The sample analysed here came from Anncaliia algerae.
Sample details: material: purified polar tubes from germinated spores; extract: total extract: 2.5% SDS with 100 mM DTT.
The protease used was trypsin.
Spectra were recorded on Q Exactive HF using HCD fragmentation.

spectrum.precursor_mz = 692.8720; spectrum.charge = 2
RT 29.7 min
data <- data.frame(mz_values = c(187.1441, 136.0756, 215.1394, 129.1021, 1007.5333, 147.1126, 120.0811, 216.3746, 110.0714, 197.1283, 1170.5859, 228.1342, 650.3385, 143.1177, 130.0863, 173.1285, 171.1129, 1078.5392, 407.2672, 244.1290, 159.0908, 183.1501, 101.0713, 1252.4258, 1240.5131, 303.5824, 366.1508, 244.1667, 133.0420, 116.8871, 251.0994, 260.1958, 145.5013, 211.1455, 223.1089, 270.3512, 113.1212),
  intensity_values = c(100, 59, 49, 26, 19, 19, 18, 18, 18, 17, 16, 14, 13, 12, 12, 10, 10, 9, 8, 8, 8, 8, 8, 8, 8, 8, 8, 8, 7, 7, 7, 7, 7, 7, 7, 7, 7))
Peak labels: 147.11 -> y1; 260.20 -> y2; 407.27 -> y3; 1007.53 -> y9; 1170.59 -> y10; 215.14 -> b2; 129.10 -> y1-H2O; 130.09 -> y1-NH3; 197.13 -> b2-H2O; 187.14 -> a2; 183.15 -> int(PI-CO); 211.15 -> int(PI); 120.08 -> immonium F; 136.08 -> immonium Y
Putative peptide: TLYSESSPIFLK - 90%
Modifications: none
Error: +0.6 ppm
Matched intensity: 63%
Bond coverage: 5 of 11
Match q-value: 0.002
Order not shown by the fragments: T1-L2, S4-I9